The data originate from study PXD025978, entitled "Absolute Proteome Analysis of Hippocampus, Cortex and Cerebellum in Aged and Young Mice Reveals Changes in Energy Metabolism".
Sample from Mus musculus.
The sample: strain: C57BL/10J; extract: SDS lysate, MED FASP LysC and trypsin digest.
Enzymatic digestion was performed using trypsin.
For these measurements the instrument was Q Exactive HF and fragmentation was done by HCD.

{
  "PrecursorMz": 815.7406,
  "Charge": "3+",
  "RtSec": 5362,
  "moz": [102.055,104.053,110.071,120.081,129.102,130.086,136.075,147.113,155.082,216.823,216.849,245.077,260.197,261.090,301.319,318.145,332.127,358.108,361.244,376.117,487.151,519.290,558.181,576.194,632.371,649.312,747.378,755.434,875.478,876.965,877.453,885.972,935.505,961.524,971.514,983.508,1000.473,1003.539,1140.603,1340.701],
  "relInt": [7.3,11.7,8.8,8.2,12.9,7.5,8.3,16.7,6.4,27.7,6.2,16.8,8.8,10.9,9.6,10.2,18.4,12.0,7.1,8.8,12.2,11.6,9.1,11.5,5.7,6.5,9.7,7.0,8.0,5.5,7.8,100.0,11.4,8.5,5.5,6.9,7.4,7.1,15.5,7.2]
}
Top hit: EDMEAVPGYLSLHQSAENLTLK [99%]
Molecular formula: C106H169N27O37S; Calculated monoisotopic mass: 2444.1893 Da; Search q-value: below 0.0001; Source protein: Small G protein signaling modulator 2 (Sgsm2, Q80U12); Residues whose order the peaks leave open: E1-D2, E4-A5, P7-L10, S11-L12, S15-L19
Peak identities:
* 147.11 = y(1)
* 260.20 = y(2)
* 361.24 = y(3)
* 875.48 = y(8)
* 1003.54 = y(9)
* 1140.60 = y(10)
* 1340.70 = y(12)
* 885.97 = y(16)++
* 935.51 = y(17)++
* 245.08 = b(2)
* 376.12 = b(3)
* 576.19 = b(5)
* 129.10 = y(1)-H2O
* 130.09 = y(1)-NH3
* 876.97 = y(16)-H2O++
* 877.45 = y(16)-NH3++
* 358.11 = b(3)-H2O
* 487.15 = b(4)-H2O
* 558.18 = b(5)-H2O
* 102.06 = a(1)
* 155.08 = internal-PG
* 261.09 = internal-ME
* 318.15 = internal-PGY
* 332.13 = internal-MEA
* 104.05 = immonium M
* 110.07 = immonium H
* 136.08 = immonium Y